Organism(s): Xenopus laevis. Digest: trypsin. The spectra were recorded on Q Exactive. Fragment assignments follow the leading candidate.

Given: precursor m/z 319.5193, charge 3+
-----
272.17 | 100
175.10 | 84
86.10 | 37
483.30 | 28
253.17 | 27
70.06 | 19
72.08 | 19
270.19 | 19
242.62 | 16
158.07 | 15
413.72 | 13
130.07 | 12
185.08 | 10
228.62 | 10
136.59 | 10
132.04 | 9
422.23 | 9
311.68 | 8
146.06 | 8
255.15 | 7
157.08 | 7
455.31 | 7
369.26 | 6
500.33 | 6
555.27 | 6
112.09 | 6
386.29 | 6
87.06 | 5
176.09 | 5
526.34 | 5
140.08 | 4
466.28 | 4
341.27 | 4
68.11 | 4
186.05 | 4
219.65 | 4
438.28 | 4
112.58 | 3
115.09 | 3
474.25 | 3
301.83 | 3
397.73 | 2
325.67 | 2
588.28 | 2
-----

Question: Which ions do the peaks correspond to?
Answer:
y2	272.17
y2 2+	136.59
y3	474.25
y4	588.28
y6 2+	422.23
b2	270.19
b3	369.26
b4	483.30
y2-NH3	255.15
y6-NH3 2+	413.72
b2-NH3	253.17
b4-NH3	466.28
a3	341.27
a4	455.31
imm. V	72.08
imm. L/I	86.10
imm. N	87.06
imm. R-NH3	112.09

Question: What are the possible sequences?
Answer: LRVNW(+15.99)PR [0.90]

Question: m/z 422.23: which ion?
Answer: At m/z 422.23: y6 2+, corresponding to the last 6 residues (RVNWPR), charge 2+.

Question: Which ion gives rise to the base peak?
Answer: m/z 272.17 is due to y2, that is, the last 2 residues (PR), charge 1+.

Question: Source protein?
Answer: Vitellogenin B1 (vtg b1, Q7SZF6), residues 1437 to 1443; the same sequence is also encoded elsewhere (other genes: 1).

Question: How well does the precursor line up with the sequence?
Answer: With a calculated m/z of 319.5190, the error comes to +0.9 ppm.